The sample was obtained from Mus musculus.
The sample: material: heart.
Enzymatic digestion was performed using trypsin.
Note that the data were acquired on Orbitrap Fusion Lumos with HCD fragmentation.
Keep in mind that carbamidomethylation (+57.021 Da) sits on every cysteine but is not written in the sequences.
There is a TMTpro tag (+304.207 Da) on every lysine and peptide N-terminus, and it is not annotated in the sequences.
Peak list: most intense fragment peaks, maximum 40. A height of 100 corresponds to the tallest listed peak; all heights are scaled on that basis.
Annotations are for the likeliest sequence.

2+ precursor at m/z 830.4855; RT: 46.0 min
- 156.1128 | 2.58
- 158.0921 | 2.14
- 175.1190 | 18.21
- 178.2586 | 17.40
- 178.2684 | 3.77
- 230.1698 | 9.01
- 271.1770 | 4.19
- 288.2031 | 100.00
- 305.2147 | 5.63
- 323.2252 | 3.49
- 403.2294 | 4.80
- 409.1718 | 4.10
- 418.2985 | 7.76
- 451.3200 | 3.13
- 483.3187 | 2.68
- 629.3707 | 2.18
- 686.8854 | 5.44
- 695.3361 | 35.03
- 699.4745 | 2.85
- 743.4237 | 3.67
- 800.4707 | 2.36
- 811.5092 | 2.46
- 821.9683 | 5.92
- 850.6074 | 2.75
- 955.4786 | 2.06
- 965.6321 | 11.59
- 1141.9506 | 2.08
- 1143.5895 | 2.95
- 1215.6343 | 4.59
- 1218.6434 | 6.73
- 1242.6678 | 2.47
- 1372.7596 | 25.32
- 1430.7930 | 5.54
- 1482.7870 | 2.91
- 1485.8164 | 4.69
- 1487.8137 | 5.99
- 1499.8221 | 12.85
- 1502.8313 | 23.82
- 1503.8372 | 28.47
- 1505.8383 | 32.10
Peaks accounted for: 175.1190 [y1 +R], 288.2031 [y2 +L], 403.2294 [y3 +D], 695.3361 [y5 +YE], 1242.6678 [y7 +KD], 418.2985 [b1 +L], 850.6074 [b2 +K], 965.6321 [b3 +D], 629.3707 [b5²⁺ +YE], 1372.7596 [b6 +D], 686.8854 [b6²⁺], 743.4237 [b7²⁺ +L], 158.0921 [y1-NH3], 271.1770 [y2-NH3], 821.9683 [precursor-NH3²⁺], 305.2147 [cleaved tag]
ID: LKDYEDLR
Reliability: 99%
Competing matches: nothing close
PTMs: only the fixed ones
Mass error: +4.6 ppm
Explained intensity: 56%
Bond coverage: 6 of 7
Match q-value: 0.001
Source protein: Laminin subunit gamma-1 (Lamc1, P02468)
Position in protein: 1302-1309
Species: Mus musculus
Residues whose order the peaks leave open: Y4-E5